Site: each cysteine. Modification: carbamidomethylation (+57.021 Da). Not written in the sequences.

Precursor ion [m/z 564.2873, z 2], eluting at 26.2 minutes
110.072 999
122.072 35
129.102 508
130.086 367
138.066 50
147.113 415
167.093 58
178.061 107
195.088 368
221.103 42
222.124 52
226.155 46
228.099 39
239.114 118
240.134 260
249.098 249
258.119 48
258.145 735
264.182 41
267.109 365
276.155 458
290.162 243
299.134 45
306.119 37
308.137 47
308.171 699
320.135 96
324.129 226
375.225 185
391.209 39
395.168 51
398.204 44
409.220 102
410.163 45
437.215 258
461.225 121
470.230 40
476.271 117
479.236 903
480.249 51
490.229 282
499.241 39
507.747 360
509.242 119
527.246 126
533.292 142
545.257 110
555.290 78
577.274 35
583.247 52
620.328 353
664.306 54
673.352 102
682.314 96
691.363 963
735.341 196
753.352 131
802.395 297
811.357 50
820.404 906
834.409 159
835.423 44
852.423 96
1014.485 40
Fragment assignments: immonium H at 110.072; y1-18 at 129.102; y1-17 at 130.086; y1 at 147.113; GH-28 internal at 167.093; GH internal at 195.088; HE-28 internal at 239.114; HE-18 internal at 249.098; y2-18 at 258.145; HE internal at 267.109; y2 at 276.155; b3-18 at 290.162; GHE-18 internal at 306.119; b3 at 308.171; GHE internal at 324.129; y3 at 375.225; GHEA internal at 395.168; a4 at 409.220; b4 at 437.215; y9-18(2+) at 470.230; y4 at 476.271; y9(2+) at 479.236; y10(2+) at 507.747; y5 at 533.292; b6-18 at 577.274; y6 at 620.328; y7-18 at 673.352; y7 at 691.363; b8-18 at 735.341; b8 at 753.352; y8-18 at 802.395; y8 at 820.404; b9-18 at 834.409; b9 at 852.423; y10 at 1014.485
Possible identities:
  LGHEASGTVEK (high)
Elemental formula: C47H78N14O18
Theoretical neutral mass: 1126.5619 Da
Precursor error: -1.6 ppm
Bonds covered: 10 of 10
Source protein: Sorbitol dehydrogenase (SORD, Q00796)
Taxon: Homo sapiens
Residues whose order the peaks leave open: none

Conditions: Species: Homo sapiens. Peptides were fragmented with HCD.